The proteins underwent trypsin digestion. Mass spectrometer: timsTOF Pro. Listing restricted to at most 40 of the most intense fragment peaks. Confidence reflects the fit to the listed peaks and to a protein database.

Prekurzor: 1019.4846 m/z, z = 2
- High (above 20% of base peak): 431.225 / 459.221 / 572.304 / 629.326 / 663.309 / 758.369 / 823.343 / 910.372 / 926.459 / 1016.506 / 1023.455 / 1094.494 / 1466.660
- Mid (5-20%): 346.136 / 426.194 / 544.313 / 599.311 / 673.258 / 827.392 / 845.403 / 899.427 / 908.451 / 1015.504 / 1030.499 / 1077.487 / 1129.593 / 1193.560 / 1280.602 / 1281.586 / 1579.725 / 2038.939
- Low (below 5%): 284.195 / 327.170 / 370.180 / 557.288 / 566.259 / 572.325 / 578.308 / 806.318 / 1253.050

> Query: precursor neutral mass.
The expression (m/z − 1.00728) × 2 evaluates to 2036.955 Da.

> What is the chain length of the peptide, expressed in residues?
19 residues.

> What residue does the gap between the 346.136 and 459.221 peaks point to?
The gap equals 113.085 and corresponds to leucine or isoleucine (L/I), which has a residue mass of 113.084.

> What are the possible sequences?
(-17.03)-QAYLIGESVALSC(+57.02)PSGM(+15.99)QK
Reliability: 99%
Could also be: nothing close

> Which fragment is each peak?
566.259 [y5], 663.309 [y6], 823.343 [y7], 910.372 [y8], 1023.455 [y9], 1094.494 [y10], 1193.560 [y11], 1280.602 [y12], 1466.660 [y14], 1579.725 [y15], 346.136 [b3], 459.221 [b4], 572.304 [b5], 629.326 [b6], 758.369 [b7], 845.403 [b8], 1015.504 [b10], 599.311 [y6-CH4SO], 806.318 [y7-NH3], 1030.499 [y10-CH4SO], 827.392 [b8-H2O], 926.459 [b9-H2O], 431.225 [a4], 544.313 [a5], 284.195 [int. LIG]

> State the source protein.
Complement component C7 (c7b, A0A6P6M1N7, Carassius auratus), residues 635 to 653; the same sequence is also encoded elsewhere (other genes: 19).

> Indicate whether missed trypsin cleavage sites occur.
None present.

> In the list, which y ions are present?
y5, y6, y7, y8, y9, y10, y11, y12, y14 and y15.

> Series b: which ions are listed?
b3, b4, b5, b6, b7, b8 and b10.